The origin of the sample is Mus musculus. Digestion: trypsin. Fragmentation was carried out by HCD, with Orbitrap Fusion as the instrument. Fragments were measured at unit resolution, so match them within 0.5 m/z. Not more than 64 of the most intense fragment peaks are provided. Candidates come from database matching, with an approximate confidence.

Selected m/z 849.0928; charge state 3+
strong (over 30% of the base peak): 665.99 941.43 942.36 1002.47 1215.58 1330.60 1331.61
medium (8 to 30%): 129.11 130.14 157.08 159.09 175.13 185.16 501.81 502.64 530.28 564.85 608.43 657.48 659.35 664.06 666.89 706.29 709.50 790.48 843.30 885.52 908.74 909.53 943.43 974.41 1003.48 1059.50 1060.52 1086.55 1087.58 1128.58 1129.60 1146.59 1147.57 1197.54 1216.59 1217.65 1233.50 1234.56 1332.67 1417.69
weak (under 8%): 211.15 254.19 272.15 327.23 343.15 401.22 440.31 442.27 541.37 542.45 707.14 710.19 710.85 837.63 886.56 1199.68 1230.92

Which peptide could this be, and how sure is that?
KVVLTAGSEGWSPSSGPDMEELLR
Conf.: confident, 99%

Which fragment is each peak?
- 665.99: y12++
- 1215.58: b12
- 1330.60: y12
- 1331.61: y12 13C
- 1002.47: y8
- 1059.50: y9
- 1216.59: b12 13C
- 709.50: y13++
- 1128.58: b11
- 1003.48: y8 13C
- 159.09: imm. W
- 1146.59: y10
- 501.81: y8++
- 1233.50: y11
- 1060.52: y9 13C
- 790.48: y6
- 530.28: y4
- 1147.57: y10 13C
- 1234.56: y11 13C
- 659.35: y5
- 175.13: y1
- 564.85: b11++
- 843.30: prec-H2O+++
- 885.52: b9
- 608.43: b12++
- 157.08: y1-H2O
- 1417.69: y13
- 541.37: b5
- 440.31: b4
- 401.22: y3
- 327.23: b3
- 886.56: b9 13C
- 211.15: b2-NH3

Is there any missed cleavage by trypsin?
1: after K1.

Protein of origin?
WD repeat-containing protein 81 (Wdr81, Q5ND34), residues 9 to 32.